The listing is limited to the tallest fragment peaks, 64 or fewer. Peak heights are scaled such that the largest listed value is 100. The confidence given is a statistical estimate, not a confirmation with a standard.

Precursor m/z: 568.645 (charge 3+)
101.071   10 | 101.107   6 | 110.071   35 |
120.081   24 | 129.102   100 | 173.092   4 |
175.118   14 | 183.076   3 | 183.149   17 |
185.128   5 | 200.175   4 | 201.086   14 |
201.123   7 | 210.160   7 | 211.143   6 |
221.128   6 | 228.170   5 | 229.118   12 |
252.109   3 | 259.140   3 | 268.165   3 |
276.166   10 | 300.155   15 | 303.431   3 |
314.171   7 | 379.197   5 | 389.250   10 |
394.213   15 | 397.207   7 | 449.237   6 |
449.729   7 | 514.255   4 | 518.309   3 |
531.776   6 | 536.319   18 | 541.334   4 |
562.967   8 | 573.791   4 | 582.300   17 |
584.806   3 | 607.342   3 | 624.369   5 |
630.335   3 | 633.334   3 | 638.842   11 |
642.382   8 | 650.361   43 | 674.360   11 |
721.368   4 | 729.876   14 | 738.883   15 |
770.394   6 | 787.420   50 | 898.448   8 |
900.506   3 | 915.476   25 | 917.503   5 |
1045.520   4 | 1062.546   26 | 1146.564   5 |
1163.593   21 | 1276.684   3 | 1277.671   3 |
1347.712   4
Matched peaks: 175.118 (y1+) | 276.166 (y2+) | 389.250 (y3+) | 536.319 (y4+) | 650.361 (y5+) | 787.420 (y6+) | 394.213 (y6++) | 915.476 (y7+) | 1062.546 (y8+) | 531.776 (y8++) | 1163.593 (y9+) | 582.300 (y9++) | 1276.684 (y10+) | 638.842 (y10++) | 1347.712 (y11+) | 674.360 (y11++) | 738.883 (y12++) | 228.170 (b2+) | 541.334 (b5+) | 642.382 (b6+) | 917.503 (b8+) | 584.806 (b10++) | 259.140 (y2-NH3+) | 518.309 (y4-H2O+) | 633.334 (y5-NH3+) | 770.394 (y6-NH3+) | 898.448 (y7-NH3+) | 449.237 (y7-H2O++) | 449.729 (y7-NH3++) | 1045.520 (y8-NH3+) | 1146.564 (y9-NH3+) | 573.791 (y9-NH3++) | 630.335 (y10-NH3++) | 729.876 (y12-H2O++) | 210.160 (b2-H2O+) | 211.143 (b2-NH3+) | 624.369 (b6-H2O+) | 101.107 (a1+) | 200.175 (a2+) | 562.967 (precursor-NH3+++) | 173.092 (internal EA-CO) | 183.076 (internal EA-H2O) | 185.128 (internal AL) | 201.086 (internal EA) | 201.123 (internal VE-CO) | 229.118 (internal VE) | 252.109 (internal HN) | 300.155 (internal VEA) | 314.171 (internal EAL) | 101.071 (immonium Q) | 110.071 (immonium H) | 120.081 (immonium F)
Call: KVEALTFQHNFLTR
Estimated probability: 99%
Alternative assignments: n/a
Chemical formula: C78H122N22O21
Theoretical neutral mass: 1702.9155 Da
Backbone bonds with an ion: 12 of 13
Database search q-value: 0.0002
Stretches of unproven order: K1-V2

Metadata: The proteins had been digested by trypsin. The measurements were made on Q Exactive HF-X.